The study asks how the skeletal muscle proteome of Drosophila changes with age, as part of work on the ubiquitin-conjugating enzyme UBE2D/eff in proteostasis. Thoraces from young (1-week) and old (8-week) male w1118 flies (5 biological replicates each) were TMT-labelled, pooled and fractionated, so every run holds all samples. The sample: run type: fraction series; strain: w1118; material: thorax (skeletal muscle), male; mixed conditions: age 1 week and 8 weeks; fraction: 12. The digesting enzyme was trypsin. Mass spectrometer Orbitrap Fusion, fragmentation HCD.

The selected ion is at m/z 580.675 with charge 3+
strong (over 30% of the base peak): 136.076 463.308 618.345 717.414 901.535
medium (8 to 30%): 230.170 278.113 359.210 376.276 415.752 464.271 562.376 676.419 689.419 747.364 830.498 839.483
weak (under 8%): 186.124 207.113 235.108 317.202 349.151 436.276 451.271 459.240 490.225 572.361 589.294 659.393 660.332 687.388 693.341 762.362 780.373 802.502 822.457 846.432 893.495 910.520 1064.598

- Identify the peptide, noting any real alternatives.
  (+229.16)-SFPGVLAYNVSK(+229.16) (confidence 99%)

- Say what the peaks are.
  y1 = 376.28; y2 = 463.31; y3 = 562.38; y4 = 676.42; y5 = 839.48; y6 = 910.52; b1 = 317.20; b2 = 464.27; b4 = 618.35; b5 = 717.41; b6 = 830.50; b7 = 901.54; b8 = 1064.60; y4-17 = 659.39; y5-17 = 822.46; y6-17 = 893.50; a2 = 436.28; a5 = 689.42; a6 = 802.50; int AY-28 = 207.11; int AY = 235.11; int YN = 278.11; int AYN = 349.15; imm(Y) = 136.08; tag ion = 230.17